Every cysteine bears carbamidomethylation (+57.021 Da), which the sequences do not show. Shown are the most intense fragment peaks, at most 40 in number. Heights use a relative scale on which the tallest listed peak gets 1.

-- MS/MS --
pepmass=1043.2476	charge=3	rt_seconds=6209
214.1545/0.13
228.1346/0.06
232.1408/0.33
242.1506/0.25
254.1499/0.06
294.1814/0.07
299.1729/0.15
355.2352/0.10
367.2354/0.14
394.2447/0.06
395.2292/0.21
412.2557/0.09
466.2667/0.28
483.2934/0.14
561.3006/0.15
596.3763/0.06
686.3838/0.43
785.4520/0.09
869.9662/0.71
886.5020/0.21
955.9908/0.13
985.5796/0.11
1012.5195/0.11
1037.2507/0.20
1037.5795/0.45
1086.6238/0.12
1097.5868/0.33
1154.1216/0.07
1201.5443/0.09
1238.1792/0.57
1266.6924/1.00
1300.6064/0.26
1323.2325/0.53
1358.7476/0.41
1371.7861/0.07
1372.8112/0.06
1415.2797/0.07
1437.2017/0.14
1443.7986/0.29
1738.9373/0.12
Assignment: QLGLALGPALGLLGDPFRPLPQQVN[Deamidated]LTDGR
Probability: 55%
Next best: QLGLALGPALGLLGDPFRPLPQQ[Deamidated]VNLTDGR - 15%; QLGLALGPALGLLGDPFRPLPQ[Deamidated]QVNLTDGR - 15%
The site of the modification is ambiguous.
From protein: Collagen alpha-3(V) chain (COL5A3, P25940); Location: 117-146; Protein's organism: Homo sapiens
Fragment matches for the leading candidate: {"y2": 232.1408, "y5": 561.3006, "y15": 1738.9373, "y15^2+": 869.9662, "y17^2+": 955.9908, "y20^2+": 1097.5868, "y21^2+": 1154.1216, "y23^2+": 1238.1792, "y24^2+": 1266.6924, "y25^2+": 1323.2325, "y26^2+": 1358.7476, "y27^2+": 1415.2797, "y28^2+": 1443.7986, "b2": 242.1506, "b3": 299.1729, "b4": 412.2557, "b5": 483.2934, "b6": 596.3763, "b4-H2O": 394.2447, "b4-NH3": 395.2292, "b5-NH3": 466.2667, "a2": 214.1545, "precursor-H2O^3+": 1037.2507, "precursor-NH3^3+": 1037.5795, "internal QV": 228.1346, "internal LGLA": 355.2352}

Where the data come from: The sample is from Homo sapiens. Sample details: material: lung tissue; clinical group: lung adenocarcinoma tumor; method: nanoLC-MS/MS, Q Exactive Plus, data-dependent, label-free. The proteins were cleaved with trypsin. Fragmentation used: HCD.